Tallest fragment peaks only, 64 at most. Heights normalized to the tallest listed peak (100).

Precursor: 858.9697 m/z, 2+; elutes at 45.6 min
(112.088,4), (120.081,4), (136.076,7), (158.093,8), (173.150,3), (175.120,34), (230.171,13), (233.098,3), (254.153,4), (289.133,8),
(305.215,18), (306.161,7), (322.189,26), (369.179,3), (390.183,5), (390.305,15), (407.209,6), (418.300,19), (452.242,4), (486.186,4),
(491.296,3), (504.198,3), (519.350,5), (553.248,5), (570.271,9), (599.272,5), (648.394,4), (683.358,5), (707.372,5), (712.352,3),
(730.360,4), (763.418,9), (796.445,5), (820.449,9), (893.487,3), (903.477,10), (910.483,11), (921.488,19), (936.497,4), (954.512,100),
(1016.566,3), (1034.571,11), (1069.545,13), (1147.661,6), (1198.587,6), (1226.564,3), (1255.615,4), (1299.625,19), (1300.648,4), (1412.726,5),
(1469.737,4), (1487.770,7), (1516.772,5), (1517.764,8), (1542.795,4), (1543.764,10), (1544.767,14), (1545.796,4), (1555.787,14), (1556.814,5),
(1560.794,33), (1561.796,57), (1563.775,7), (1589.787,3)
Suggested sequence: [TMTpro]-ITEDGTLLYTMR
Confidence in the match: high
Next best: none
Modified residues: a TMTpro tag on the N-terminus
Molecular formula: C69[13C]7H126N16[15N]2O24S
Theoretical neutral mass: 1715.9089 Da
Matched intensity: 57%
From protein: Gamma-aminobutyric acid receptor subunit alpha-1 (Gabra1, P62812)
Taxon: Mus musculus
Residues the ladder does not order: none
Fragment matches: 112.088: imm(R-NH3) | 136.076: imm(Y) | 158.093: y1-NH3 | 175.120: y1 | 233.098: internal-TM | 289.133: y2-NH3 | 305.215: whole tag | 306.161: y2 | 390.183: y3-NH3 | 390.305: a1 | 407.209: y3 | 418.300: b1 | 519.350: b2 | 553.248: y4-NH3 | 570.271: y4 | 648.394: b3 | 683.358: y5 | 763.418: b4 | 796.445: y6 | 820.449: b5 | 903.477: b6-H2O | 921.488: b6 | 936.497: y8-H2O | 954.512: y8 | 1016.566: b7-H2O | 1034.571: b7 | 1069.545: y9 | 1147.661: b8 | 1198.587: y10 | 1299.625: y11 | 1542.795: b11

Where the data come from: The sample was obtained from Mus musculus. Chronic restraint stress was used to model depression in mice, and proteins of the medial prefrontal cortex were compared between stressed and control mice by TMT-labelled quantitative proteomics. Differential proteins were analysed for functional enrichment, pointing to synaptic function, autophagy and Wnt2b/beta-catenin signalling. Sample conditions: material: medial prefrontal cortex. Cleavage enzyme: trypsin. Acquired on Orbitrap Fusion Lumos.